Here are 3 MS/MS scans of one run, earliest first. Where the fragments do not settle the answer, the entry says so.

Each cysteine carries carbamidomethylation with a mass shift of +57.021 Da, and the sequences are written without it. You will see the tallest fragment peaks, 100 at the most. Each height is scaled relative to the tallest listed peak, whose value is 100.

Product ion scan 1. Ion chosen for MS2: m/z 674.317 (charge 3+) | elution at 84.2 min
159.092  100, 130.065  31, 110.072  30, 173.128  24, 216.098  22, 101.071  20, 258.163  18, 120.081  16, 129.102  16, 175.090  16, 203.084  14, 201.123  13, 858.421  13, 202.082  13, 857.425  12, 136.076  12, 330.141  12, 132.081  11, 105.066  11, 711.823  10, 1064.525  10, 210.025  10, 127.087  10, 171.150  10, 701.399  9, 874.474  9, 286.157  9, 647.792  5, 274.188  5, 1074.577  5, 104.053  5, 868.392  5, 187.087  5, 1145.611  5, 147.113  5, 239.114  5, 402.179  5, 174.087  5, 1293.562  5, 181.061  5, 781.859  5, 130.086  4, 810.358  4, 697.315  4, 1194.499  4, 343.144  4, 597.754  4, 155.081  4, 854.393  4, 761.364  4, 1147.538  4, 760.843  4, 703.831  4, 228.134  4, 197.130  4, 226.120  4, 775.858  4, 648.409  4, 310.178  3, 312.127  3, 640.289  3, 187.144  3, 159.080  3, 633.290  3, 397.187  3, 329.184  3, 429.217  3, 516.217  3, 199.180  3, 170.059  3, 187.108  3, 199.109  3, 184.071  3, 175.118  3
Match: no peptide assigned

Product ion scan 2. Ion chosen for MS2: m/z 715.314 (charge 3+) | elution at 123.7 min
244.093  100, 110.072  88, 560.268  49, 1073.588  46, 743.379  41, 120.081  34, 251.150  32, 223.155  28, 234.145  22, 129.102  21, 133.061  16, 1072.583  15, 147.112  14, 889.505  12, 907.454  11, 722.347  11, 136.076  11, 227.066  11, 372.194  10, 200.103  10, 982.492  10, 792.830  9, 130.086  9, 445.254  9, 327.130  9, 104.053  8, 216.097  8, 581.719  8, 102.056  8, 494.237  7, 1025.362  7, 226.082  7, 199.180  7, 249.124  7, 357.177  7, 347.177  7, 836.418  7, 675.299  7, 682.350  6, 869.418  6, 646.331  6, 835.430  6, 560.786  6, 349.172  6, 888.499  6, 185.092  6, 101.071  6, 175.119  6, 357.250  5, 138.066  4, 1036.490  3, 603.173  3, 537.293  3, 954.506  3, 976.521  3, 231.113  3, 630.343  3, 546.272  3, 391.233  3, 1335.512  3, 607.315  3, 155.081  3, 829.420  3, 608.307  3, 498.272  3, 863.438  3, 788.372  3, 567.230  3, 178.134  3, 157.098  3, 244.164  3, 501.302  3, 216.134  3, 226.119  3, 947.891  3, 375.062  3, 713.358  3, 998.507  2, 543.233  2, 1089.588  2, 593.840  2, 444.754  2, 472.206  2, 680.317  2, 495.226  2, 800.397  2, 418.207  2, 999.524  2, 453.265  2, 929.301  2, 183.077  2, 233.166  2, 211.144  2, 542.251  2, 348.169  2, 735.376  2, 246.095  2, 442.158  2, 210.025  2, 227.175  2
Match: no reliable match

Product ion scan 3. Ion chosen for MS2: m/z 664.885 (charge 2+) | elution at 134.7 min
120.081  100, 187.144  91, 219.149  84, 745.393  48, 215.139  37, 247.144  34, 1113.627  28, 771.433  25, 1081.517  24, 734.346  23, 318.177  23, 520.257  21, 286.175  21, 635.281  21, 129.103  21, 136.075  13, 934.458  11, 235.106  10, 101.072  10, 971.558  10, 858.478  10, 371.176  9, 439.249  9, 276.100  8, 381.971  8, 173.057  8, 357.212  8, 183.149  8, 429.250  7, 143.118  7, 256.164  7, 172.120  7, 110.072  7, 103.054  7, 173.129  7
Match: no peptide assigned

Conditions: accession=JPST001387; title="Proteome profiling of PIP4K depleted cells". Sample organism: Homo sapiens. The sample: strain: U2OS; material: cells. The peptides come from proteins digested with trypsin. Mass spectrometer: Q Exactive.